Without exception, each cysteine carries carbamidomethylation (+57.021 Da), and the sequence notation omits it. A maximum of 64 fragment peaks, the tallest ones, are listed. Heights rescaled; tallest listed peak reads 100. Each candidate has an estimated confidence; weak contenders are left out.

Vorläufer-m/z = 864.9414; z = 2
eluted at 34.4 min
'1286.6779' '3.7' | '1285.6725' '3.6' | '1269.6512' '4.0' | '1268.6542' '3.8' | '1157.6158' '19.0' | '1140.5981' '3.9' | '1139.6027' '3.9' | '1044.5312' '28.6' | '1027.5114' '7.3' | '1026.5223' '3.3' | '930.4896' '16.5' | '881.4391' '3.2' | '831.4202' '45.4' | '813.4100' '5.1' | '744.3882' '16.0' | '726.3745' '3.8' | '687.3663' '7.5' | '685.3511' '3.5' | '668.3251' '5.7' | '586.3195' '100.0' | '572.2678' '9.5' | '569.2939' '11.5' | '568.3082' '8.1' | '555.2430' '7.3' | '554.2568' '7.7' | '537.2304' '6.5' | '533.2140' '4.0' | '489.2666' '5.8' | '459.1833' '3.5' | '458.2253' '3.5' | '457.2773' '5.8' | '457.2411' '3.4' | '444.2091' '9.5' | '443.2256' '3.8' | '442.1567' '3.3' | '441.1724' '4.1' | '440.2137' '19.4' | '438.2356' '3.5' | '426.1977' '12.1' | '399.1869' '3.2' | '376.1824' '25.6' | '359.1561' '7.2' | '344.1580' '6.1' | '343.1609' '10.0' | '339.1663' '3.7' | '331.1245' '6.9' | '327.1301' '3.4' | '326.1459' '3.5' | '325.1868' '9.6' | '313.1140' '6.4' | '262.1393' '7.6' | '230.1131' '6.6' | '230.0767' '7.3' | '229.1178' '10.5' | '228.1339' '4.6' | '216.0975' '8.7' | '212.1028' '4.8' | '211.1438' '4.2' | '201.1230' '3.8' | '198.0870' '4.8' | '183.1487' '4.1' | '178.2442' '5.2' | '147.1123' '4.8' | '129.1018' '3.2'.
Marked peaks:
147.1123  y1
262.1393  y2
376.1824  y3
489.2666  y4
586.3195  y5
687.3663  y6
744.3882  y7
831.4202  y8
930.4896  y9
1044.5312  y10
1157.6158  y11
1285.6725  y12
229.1178  b2
343.1609  b3
444.2091  b4
572.2678  b5
685.3511  b6
129.1018  y1-H2O
359.1561  y3-NH3
568.3082  y5-H2O
569.2939  y5-NH3
726.3745  y7-H2O
813.4100  y8-H2O
1026.5223  y10-H2O
1027.5114  y10-NH3
1139.6027  y11-H2O
1140.5981  y11-NH3
1268.6542  y12-NH3
426.1977  b4-H2O
554.2568  b5-H2O
555.2430  b5-NH3
668.3251  b6-NH3
881.4391  b8-NH3
201.1230  a2
183.1487  internal-PL-CO
198.0870  internal-NT-H2O
211.1438  internal-PL
212.1028  internal-TQ-H2O
216.0975  internal-NT
228.1339  internal-LN
230.0767  internal-DN
230.1131  internal-TQ
313.1140  internal-DNT-H2O
325.1868  internal-PLN
326.1459  internal-NTQ-H2O
331.1245  internal-DNT
344.1580  internal-NTQ
440.2137  internal-PLND
457.2411  internal-NTQL
459.1833  internal-DNTQ
1269.6512  y12-NH3 isotope
1286.6779  y12 isotope
Peptide candidates:
1. LDNTQLNVSGTPLNDK (0.99)
Modifications: none; Elemental formula: C72H121N21O28; Intensity explained: 91%; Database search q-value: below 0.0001

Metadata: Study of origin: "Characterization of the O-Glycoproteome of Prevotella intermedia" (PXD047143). Organism: Prevotella intermedia ATCC 25611 = DSM 20706. Sample conditions: strain: ATCC 25611. The digestion used trypsin. The peptides were measured on Orbitrap Fusion Lumos.